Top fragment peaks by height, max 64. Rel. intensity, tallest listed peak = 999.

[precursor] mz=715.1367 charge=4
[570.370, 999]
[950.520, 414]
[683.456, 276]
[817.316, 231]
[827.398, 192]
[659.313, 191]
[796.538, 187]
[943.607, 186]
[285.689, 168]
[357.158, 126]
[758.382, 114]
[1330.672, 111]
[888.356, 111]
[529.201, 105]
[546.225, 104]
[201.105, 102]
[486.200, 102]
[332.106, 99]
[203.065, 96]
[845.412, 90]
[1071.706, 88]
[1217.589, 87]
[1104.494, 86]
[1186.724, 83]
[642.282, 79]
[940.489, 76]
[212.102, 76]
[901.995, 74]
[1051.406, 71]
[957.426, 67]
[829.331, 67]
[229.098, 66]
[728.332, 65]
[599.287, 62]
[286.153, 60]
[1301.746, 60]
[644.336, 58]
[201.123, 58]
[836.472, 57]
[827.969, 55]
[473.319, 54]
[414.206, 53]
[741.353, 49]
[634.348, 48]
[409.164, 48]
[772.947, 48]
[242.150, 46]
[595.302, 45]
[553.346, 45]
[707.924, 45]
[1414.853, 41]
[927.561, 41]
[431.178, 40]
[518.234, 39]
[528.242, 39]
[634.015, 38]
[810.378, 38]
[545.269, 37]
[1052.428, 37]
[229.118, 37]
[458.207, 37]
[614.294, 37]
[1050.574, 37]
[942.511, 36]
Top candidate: NPNGYLVSIPMQELDDKFIIPGLKR (confidence 99%)
Formula: C130H209N33O37S
Calculated monoisotopic mass: 2856.5208 Da
Precursor mass error: -1.1 ppm
Matched intensity: 74%
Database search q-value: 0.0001
Observed mass: 2856.518 Da
Stretches of unproven order: N1-P2, N3-Y5, Q12-E13, G22-R25
Peak annotations: 201.105 (internal PM-CO) | 201.123 (internal SI) | 212.102 (b2) | 229.098 (internal PM) | 229.118 (internal LD) | 285.689 (y5²⁺) | 357.158 (internal PMQ) | 473.319 (y4) | 486.200 (internal PMQE) | 518.234 (a5) | 529.201 (b5-NH3) | 545.269 (internal PNGYL) | 546.225 (b5) | 553.346 (y5-NH3) | 570.370 (y5) | 599.287 (internal PMQEL) | 634.015 (y16³⁺) | 634.348 (y16³⁺ 13C) | 642.282 (b6-NH3) | 644.336 (internal PNGYLV) | 659.313 (b6) | 683.456 (y6) | 707.924 (y12²⁺) | 741.353 (b7-NH3) | 758.382 (b7) | 796.538 (y7) | 827.398 (b8-H2O) | 827.969 (y14-NH3²⁺) | 836.472 (y14²⁺) | 845.412 (b8) | 901.995 (y15²⁺) | 940.489 (b9-H2O) | 943.607 (y8) | 950.520 (y16²⁺) | 1050.574 (y18²⁺) | 1071.706 (y9) | 1186.724 (y10) | 1301.746 (y11) | 1414.853 (y12)

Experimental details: The enzyme used for digestion was trypsin.